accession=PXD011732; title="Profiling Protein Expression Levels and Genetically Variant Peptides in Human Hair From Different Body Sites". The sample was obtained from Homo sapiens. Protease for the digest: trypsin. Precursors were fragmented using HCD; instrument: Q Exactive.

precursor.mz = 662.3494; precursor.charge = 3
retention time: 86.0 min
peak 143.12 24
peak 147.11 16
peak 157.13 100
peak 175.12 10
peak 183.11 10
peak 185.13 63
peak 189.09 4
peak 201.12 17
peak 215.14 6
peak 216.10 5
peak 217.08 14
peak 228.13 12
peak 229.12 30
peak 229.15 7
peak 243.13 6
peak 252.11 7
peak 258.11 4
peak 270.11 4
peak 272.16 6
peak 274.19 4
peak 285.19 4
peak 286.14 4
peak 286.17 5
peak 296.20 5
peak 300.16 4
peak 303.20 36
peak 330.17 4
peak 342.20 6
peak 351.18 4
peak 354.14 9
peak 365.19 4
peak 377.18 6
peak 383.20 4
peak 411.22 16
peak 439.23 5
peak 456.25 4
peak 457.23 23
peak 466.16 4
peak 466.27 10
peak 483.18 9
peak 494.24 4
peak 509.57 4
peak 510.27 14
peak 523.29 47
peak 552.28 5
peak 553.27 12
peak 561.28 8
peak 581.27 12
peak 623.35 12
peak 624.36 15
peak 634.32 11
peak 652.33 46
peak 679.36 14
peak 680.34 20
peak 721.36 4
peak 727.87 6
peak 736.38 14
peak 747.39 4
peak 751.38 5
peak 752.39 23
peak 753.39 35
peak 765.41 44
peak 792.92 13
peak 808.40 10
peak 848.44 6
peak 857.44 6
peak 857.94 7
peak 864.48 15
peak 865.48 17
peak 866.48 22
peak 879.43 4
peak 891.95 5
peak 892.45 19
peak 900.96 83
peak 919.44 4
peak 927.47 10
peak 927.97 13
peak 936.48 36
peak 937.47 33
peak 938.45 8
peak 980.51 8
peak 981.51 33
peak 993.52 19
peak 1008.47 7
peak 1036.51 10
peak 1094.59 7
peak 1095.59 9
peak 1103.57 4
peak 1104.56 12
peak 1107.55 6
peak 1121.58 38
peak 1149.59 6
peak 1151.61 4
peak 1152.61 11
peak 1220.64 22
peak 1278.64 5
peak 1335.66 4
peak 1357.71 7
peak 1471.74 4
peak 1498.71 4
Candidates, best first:
  LASELNHVQEVLEGYK[Formyl]K (favoured, 80%)
  LASELNHVQEVLEGYKK[Formyl] (outside chance, 10%)
Neutral mass: 1984.026 Da
Identified fragments (best match): y1 = 147.11; a2 = 157.13; b2 = 185.13; internal SE-CO = 189.09; internal EV-CO = 201.12; internal EL-CO = 215.14; internal SE = 217.08; internal LN = 228.13; internal EV = 229.12; internal EL = 243.13; internal NH = 252.11; internal QE = 258.11; b3 = 272.16; y2-H2O = 285.19; y2-NH3 = 286.17; internal LEG = 300.16; y2 = 303.20; internal SEL = 330.17; internal EVL = 342.20; internal NHV = 351.18; internal LNH = 365.19; internal GYK[Formyl] = 377.18; b7²⁺ = 383.20; internal VQEV = 456.25; y3 = 466.27; internal ELNH = 494.24; y4 = 523.29; b10-H2O²⁺ = 552.28; b10²⁺ = 561.28; y5-H2O = 634.32; y5 = 652.33; y11²⁺ = 679.36; y12-NH3²⁺ = 727.87; y12²⁺ = 736.38; y6 = 765.41; y13²⁺ = 792.92; y14-H2O²⁺ = 848.44; y14²⁺ = 857.44; y14²⁺+i = 857.94; y7 = 864.48; y15-H2O²⁺ = 891.95; y15-NH3²⁺ = 892.45; y15²⁺ = 900.96; y16-H2O²⁺ = 927.47; y16-NH3²⁺ = 927.97; y16²⁺ = 936.48; y8 = 993.52; y9-NH3 = 1104.56; y11 = 1357.71; y12 = 1471.74